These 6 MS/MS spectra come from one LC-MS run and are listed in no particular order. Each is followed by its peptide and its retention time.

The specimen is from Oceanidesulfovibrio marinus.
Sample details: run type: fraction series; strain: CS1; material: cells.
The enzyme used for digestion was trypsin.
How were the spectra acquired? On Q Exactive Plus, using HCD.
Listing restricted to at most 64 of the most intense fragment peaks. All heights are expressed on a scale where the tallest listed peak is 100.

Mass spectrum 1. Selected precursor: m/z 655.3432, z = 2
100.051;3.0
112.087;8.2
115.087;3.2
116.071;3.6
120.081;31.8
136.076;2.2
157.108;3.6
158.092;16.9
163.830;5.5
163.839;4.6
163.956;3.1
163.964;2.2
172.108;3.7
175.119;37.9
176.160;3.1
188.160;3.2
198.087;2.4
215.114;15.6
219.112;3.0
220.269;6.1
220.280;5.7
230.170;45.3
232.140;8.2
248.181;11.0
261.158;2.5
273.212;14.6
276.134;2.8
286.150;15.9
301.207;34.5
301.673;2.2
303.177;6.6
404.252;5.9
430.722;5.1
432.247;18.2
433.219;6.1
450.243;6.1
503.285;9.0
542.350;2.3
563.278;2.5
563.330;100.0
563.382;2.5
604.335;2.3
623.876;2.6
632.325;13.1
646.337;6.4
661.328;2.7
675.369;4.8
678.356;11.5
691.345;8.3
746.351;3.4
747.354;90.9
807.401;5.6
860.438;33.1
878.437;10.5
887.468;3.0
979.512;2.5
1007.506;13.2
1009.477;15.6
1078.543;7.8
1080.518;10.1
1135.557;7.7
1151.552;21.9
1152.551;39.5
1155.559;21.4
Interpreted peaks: 175.119 y1 +R | 232.140 y2 +G | 303.177 y3 +A | 450.243 y4 +F | 563.330 y5 +I | 678.356 y6 +D | 807.401 y7 +E | 878.437 y8 +A | 1009.477 y9 +M | 301.207 b1 +(tmt)-A | 432.247 b2 +M | 503.285 b3 +A | 632.325 b4 +E | 747.354 b5 +D | 860.438 b6 +I | 1007.506 b7 +F | 1078.543 b8 +A | 1135.557 b9 +G | 157.108 y1-H2O | 158.092 y1-NH3 | 215.114 y2-NH3 | 286.150 y3-NH3 | 433.219 y4-NH3 | 661.328 y6-NH3 | 273.212 a1 | 404.252 a2 | 604.335 a4 | 979.512 a7 | 646.337 precursor-H2O^2 | 219.112 FA internal | 261.158 IF internal | 276.134 FAG internal | 112.087 imm R-NH3 | 120.081 imm F | 230.170 intact tag
Match: (tmt)-AMAEDIFAGR
Assignment confidence: 0.99
Competing matches: -
RT (min): 36.4

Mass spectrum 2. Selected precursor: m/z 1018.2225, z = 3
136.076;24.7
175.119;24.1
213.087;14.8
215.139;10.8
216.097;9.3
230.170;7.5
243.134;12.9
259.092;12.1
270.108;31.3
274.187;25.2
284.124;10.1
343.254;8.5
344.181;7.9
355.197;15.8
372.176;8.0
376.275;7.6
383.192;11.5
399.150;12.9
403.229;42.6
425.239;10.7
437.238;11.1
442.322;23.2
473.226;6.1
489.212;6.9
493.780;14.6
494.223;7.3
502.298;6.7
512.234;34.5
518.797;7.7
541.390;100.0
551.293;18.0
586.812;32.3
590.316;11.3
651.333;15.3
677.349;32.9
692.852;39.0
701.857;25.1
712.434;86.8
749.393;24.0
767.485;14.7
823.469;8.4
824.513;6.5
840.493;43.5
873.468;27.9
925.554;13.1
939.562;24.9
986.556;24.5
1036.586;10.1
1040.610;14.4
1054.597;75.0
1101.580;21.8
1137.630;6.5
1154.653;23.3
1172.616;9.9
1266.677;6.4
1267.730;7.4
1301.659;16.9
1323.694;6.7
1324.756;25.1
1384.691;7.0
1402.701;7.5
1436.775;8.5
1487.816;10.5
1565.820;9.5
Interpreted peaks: 175.119 y1 +R | 274.187 y2 +V | 403.229 y3 +E | 502.298 y4 +V | 712.434 y6 +PL | 840.493 y7 +Q | 939.562 y8 +V | 1040.610 y9 +T | 1154.653 y10 +N | 1267.730 y11 +L | 1324.756 y12 +G | 1487.816 y13 +Y | 343.254 b1 +(tmt)-L | 442.322 b2 +V | 541.390 b3 +V | 767.485 b5 +PE | 824.513 b6 +G | 925.554 b7 +T | 1054.597 b8 +Q(deam) | 1266.677 b10 +PD | 1323.694 b11 +G | 1436.775 b12 +L | 1565.820 b13 +E | 823.469 y7-NH3 | 1137.630 y10-NH3 | 1036.586 b8-H2O | 213.087 PD internal | 215.139 LE-CO internal | 216.097 NT internal | 243.134 LE internal | 270.108 PDG internal | 284.124 PEG internal | 383.192 VPEG internal | 399.150 Q(deam)PDG internal | 425.239 VVPE internal | 512.234 PDGLE internal | 136.076 imm Y | 230.170 intact tag
Match: (tmt)-LVVPEGTQ(deam)PDGLEYGLNTVQPLVEVR
Assignment confidence: 0.99
Competing matches: -
RT (min): 56.3

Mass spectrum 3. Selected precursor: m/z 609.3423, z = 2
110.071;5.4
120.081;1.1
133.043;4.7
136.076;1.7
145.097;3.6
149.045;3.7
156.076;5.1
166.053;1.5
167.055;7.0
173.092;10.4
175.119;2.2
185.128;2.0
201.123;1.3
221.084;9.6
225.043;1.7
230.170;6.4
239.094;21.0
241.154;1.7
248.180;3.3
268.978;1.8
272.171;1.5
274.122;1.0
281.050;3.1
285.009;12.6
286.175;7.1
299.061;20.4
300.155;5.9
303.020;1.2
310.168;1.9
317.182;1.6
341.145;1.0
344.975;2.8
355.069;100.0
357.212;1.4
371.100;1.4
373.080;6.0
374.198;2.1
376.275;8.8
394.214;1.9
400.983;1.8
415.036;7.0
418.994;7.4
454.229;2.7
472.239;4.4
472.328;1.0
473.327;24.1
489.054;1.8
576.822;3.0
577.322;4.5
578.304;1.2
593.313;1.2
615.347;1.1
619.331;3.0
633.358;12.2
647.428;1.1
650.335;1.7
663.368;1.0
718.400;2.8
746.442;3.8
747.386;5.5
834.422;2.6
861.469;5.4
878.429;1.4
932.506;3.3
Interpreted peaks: 376.275 y1 +K(tmt) | 473.327 y2 +P | 633.358 y3 +C(cam) | 746.442 y4 +I | 861.469 y5 +D | 932.506 y6 +A | 173.092 b2 +TA | 286.175 b3 +L | 357.212 b4 +A | 472.239 b5 +D | 615.347 y3-H2O | 454.229 b5-H2O | 145.097 a2 | 300.155 LAD internal | 133.043 imm C(cam) | 230.170 intact tag
Match: TALADIC(cam)PK(tmt)
Assignment confidence: 0.99
Competing matches: -
RT (min): 27.0

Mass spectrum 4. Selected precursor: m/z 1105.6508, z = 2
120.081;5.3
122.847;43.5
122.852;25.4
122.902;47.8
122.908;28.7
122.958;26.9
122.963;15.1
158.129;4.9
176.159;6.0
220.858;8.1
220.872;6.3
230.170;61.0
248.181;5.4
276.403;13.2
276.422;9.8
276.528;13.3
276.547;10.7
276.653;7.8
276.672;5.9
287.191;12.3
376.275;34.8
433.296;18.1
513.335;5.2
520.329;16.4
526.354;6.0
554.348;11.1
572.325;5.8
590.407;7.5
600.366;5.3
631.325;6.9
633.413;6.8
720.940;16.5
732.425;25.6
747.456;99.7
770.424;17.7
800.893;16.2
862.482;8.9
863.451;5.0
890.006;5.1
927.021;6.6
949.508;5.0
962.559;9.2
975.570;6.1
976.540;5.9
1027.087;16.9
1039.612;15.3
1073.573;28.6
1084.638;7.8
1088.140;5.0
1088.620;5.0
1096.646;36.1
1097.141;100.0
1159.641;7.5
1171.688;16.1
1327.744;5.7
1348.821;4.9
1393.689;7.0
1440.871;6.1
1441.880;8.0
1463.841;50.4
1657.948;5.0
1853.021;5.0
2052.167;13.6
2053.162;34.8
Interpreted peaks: 376.275 y1 +K(tmt) | 433.296 y2 +G | 520.329 y3 +S | 633.413 y4 +L | 747.456 y5 +N | 862.482 y6 +D | 975.570 y7 +L | 1171.688 y9 +PV | 1440.871 y11 +LR | 720.940 y11^2 | 962.559 y16^2 | 287.191 b1 +(tmt)-G | 554.348 b4 +PGI | 770.424 b6 +SE | 1039.612 b8 +LR | 1348.821 b11 +PVL | 1463.841 b12 +D | 732.425 b12^2 | 526.354 a4 | 1096.646 precursor-H2O^2 | 1097.141 precursor-NH3^2 | 230.170 intact tag | 1441.880 y11 13C
Match: (tmt)-GPGISELRPVLDNLSGK(tmt)
Assignment confidence: 0.99
Competing matches: -
RT (min): 45.8

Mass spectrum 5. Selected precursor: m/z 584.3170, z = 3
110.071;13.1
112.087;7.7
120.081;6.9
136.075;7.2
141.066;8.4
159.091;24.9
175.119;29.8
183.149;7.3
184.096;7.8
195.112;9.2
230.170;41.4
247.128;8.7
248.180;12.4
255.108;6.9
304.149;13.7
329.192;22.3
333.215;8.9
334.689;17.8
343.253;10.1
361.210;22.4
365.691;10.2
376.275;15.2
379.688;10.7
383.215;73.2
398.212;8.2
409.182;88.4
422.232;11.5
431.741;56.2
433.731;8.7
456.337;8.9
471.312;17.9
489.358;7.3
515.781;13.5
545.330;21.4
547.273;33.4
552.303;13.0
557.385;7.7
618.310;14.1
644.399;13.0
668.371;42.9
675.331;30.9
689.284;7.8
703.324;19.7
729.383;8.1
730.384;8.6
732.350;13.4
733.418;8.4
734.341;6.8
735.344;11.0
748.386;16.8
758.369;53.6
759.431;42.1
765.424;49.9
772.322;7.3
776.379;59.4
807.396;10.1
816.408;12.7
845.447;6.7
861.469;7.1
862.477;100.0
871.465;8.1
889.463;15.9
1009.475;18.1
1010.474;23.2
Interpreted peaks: 175.119 y1 +R | 329.192 y3 +GP | 668.371 y6 +PLE | 334.689 y6^2 | 765.424 y7 +P | 383.215 y7^2 | 862.477 y8 +P | 431.741 y8^2 | 361.210 b1 +(tmt)-M | 547.273 b3 +AD | 618.310 b4 +A | 675.331 b5 +G | 776.379 b6 +T | 889.463 b7 +L | 845.447 y8-NH3 | 758.369 b6-H2O | 333.215 a1 | 748.386 a6 | 861.469 a7 | 195.112 PP internal | 112.087 imm R-NH3 | 230.170 intact tag
Match: (tmt)-MADAGTLPPPLEGPR
Assignment confidence: 0.99
Competing matches: -
RT (min): 39.1

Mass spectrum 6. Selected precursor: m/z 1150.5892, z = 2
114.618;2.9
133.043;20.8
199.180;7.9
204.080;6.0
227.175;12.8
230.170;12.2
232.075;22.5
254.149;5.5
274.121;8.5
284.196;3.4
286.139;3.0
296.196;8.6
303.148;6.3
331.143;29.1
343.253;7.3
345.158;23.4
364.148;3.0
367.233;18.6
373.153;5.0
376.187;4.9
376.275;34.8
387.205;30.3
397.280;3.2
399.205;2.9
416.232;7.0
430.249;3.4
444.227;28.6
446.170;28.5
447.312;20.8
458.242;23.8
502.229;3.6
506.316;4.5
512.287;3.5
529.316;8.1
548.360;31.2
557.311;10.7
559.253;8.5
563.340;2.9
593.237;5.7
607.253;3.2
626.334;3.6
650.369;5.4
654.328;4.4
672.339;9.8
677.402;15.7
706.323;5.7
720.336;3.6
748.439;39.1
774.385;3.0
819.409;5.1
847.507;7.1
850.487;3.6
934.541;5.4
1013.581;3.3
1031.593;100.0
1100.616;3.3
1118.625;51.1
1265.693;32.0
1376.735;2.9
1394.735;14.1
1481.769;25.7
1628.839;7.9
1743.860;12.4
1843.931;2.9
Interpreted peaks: 376.275 y1 +K(tmt) | 447.312 y2 +A | 548.360 y3 +T | 677.402 y4 +E | 748.439 y5 +A | 847.507 y6 +V | 934.541 y7 +S | 1031.593 y8 +P | 1118.625 y9 +S | 1265.693 y10 +F | 1394.735 y11 +E | 1481.769 y12 +S | 1628.839 y13 +F | 1743.860 y14 +D | 227.175 b2 +IL | 387.205 b3 +C(cam) | 458.242 b4 +A | 557.311 b5 +V | 672.339 b6 +D | 819.409 b7 +F | 1013.581 y8-H2O | 1100.616 y9-H2O | 1376.735 y11-H2O | 654.328 b6-H2O | 199.180 a2 | 430.249 a4 | 529.316 a5 | 204.080 C(cam)A-CO internal | 232.075 C(cam)A internal | 274.121 LC(cam) internal | 286.139 AVD internal | 331.143 C(cam)AV internal | 345.158 LC(cam)A internal | 364.148 FSE internal | 444.227 LC(cam)AV internal | 446.170 C(cam)AVD internal | 133.043 imm C(cam) | 230.170 intact tag
Match: ILC(cam)AVDFSEFSPSVAETAK(tmt)
Assignment confidence: 0.99
Competing matches: -
RT (min): 48.7